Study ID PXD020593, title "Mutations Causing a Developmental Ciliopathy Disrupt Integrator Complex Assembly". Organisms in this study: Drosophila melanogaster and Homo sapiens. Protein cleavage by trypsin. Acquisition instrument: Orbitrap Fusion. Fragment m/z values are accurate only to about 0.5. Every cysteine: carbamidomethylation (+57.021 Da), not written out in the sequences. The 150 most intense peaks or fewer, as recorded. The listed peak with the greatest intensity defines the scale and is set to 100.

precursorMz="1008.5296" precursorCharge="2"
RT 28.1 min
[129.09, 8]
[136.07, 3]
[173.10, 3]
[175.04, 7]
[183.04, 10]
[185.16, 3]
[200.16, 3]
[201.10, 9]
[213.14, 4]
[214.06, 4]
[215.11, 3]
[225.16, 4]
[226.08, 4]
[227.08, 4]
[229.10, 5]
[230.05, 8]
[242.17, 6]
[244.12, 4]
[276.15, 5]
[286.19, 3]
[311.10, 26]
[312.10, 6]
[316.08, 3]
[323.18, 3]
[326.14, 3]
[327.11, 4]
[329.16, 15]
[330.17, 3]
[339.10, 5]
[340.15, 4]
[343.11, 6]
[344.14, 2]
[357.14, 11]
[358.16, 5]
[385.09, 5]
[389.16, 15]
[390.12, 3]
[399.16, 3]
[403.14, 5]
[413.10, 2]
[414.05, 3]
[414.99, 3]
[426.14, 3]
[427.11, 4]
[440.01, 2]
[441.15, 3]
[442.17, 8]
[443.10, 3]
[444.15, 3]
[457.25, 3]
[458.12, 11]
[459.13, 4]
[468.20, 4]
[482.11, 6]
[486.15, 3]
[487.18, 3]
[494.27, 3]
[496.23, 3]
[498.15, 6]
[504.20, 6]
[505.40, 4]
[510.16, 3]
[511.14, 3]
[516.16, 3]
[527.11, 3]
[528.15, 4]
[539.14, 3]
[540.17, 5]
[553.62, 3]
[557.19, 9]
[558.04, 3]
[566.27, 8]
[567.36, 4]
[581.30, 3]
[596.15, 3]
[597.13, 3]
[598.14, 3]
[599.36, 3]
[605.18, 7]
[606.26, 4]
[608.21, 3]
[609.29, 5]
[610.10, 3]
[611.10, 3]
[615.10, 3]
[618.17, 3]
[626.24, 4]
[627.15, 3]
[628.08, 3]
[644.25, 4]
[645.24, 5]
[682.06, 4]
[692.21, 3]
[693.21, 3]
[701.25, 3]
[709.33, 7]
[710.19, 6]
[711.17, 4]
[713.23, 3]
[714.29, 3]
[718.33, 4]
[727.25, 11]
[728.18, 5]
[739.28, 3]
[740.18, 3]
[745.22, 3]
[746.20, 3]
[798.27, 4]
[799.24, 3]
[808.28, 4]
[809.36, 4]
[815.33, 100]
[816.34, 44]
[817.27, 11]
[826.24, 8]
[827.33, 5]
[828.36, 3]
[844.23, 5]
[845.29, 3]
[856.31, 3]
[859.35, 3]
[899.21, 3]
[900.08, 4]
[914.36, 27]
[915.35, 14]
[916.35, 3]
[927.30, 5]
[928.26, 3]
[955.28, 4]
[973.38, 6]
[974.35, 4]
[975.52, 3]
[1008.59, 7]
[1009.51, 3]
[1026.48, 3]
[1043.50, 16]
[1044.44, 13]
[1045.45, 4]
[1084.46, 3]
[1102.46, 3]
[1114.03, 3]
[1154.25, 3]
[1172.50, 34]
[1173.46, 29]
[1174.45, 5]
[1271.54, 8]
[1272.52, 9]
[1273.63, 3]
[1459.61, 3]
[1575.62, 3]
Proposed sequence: VTQLDSTVEEVPLTDITR
Confidence: 99%
Alternative assignments: none
Elemental formula: C86H146N22O33
Bonds covered: 16 of 17
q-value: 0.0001
Observed mass: 2015.045 Da
Residues whose order the peaks leave open: V1-T2
Assignments: 173.10: a2 | 175.04: y1 | 183.04: b2-H2O | 201.10: b2 | 276.15: y2 | 311.10: b3-H2O | 329.16: b3 | 389.16: y3 | 390.12: y3+i | 442.17: b4 | 443.10: b4+i | 486.15: y4-H2O | 487.18: y4-NH3 | 504.20: y4 | 539.14: b5-H2O | 540.17: b5-NH3 | 557.19: b5 | 558.04: b5+i | 605.18: y5 | 626.24: b6-H2O | 644.25: b6 | 701.25: y6-NH3 | 718.33: y6 | 727.25: b7-H2O | 745.22: b7 | 815.33: y7 | 816.34: y7+i | 826.24: b8-H2O | 914.36: y8 | 915.35: y8+i | 973.38: b9 | 974.35: b9+i | 1026.48: y9-NH3 | 1043.50: y9 | 1044.44: y9+i | 1084.46: b10-H2O | 1102.46: b10 | 1172.50: y10 | 1173.46: y10+i | 1271.54: y11 | 1459.61: y13